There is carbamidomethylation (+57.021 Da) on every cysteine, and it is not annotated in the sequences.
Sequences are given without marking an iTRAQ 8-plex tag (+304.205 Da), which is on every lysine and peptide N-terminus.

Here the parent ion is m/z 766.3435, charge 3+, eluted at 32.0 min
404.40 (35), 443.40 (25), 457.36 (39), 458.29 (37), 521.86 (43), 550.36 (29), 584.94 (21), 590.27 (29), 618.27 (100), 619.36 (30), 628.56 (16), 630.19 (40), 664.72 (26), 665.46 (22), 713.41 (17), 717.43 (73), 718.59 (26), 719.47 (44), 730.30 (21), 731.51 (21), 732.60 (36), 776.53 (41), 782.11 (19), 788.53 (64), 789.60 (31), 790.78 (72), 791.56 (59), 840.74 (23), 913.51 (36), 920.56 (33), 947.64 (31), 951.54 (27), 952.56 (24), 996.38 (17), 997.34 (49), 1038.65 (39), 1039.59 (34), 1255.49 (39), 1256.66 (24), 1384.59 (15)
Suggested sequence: VGEEGHEGCSYAVCPEGR - firm, 99%
Molecular formula: C87[13C]7H145N28[15N]O34S2; Theoretical neutral mass: 2296.0155 Da; Precursor error: -3.0 ppm; Explained intensity: 73%; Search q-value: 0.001; Residues the ladder does not order: G2-E4, P15-R18
Labelled peaks: 618.27 -> y5 | 717.43 -> y6 | 790.78 -> b12++ | 788.53 -> y7 | 719.47 -> b4 | 521.86 -> b7++ | 776.53 -> b5 | 630.19 -> b9++ | 1255.49 -> y11 | 457.36 -> b6++ | 1038.65 -> y9 | 458.29 -> y4 | 913.51 -> b6 | 404.40 -> b1 | 920.56 -> b14++ | 947.64 -> y17++ | 789.60 -> y7 isotope | 619.36 -> y5 isotope | 550.36 -> b8++ | 951.54 -> y8 | 718.59 -> y6 isotope | 443.40 -> b2-H2O | 1256.66 -> y11 isotope | 840.74 -> b13++ | 782.11 -> b12-H2O++ | 628.56 -> y11++ | 1384.59 -> y12

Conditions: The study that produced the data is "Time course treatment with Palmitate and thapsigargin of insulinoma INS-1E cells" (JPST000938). Sample species: Rattus rattus. Sample conditions: material: INS-1E insulinoma cells; strain: INS-1E. Peptides were produced with trypsin as the protease. Mass spectrometer: LTQ Orbitrap Velos. Fragmentation method: CID. Fragment tolerance: 0.5 m/z.